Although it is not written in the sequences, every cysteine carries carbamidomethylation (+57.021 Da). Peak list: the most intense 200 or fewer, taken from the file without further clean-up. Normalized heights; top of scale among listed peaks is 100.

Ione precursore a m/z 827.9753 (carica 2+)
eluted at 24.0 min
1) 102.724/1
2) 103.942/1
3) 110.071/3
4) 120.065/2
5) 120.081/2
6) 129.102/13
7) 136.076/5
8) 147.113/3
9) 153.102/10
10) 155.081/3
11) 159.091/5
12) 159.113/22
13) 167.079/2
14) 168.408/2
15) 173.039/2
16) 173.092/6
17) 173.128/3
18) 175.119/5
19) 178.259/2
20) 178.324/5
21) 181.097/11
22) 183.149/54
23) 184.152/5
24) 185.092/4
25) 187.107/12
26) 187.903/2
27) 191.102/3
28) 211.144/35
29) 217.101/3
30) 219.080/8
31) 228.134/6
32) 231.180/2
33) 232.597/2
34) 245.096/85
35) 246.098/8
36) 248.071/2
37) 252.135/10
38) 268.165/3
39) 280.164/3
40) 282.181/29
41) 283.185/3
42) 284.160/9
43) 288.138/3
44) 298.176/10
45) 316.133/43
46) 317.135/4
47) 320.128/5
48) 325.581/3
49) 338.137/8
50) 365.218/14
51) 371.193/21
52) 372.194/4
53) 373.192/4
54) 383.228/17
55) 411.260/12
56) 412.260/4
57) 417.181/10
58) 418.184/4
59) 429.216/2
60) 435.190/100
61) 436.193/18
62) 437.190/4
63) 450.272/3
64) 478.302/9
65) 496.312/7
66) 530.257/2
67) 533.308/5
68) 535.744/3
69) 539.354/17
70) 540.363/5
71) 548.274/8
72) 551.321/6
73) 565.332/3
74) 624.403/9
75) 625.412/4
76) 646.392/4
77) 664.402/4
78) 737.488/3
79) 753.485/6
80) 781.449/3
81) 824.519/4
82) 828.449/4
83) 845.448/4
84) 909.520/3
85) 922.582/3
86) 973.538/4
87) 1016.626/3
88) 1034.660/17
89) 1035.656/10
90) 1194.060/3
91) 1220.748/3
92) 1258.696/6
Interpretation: SVPIATLKPSILPM[Oxidation]AT
Confidence: 99%
Elemental formula: C75H131N17O22S
Measured neutral mass: 1653.936 Da
Order not fixed by the main ion series: S1-V2, A5-L7, P9-I11
What each peak is:
- 120.07: y1
- 191.10: y2
- 338.14: y3
- 435.19: y4
- 548.27: y5
- 845.45: y8
- 973.54: y9
- 1258.70: y12
- 187.11: b2
- 284.16: b3
- 173.09: y2-H2O
- 320.13: y3-H2O
- 371.19: y4-CH4SO
- 417.18: y4-H2O
- 781.45: y8-CH4SO
- 450.27: b5-H2O
- 551.32: b6-H2O
- 664.40: b7-H2O
- 159.11: a2
- 280.16: PSI-H2O internal
- 282.18: PIA internal
- 298.18: PSI internal
- 316.13: PM[Oxidation]A internal
- 383.23: PIAT internal
- 411.26: PSIL internal
- 429.22: LPM[Oxidation]A internal
- 496.31: PIATL internal
- 624.40: PIATLK internal
- 283.19: PIA internal M+1
- 317.14: PM[Oxidation]A internal M+1
- 372.19: y4-CH4SO M+1
- 412.26: PSIL internal M+1
- 418.18: y4-H2O M+1
- 436.19: y4 M+1
- 625.41: PIATLK internal M+1

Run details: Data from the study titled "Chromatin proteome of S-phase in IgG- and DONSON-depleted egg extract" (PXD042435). Derived from Xenopus laevis. Experimental condition: material: egg extract replicating chromatin; fraction: band 10. The proteins underwent trypsin digestion. Instrument for these spectra: Orbitrap Fusion Lumos.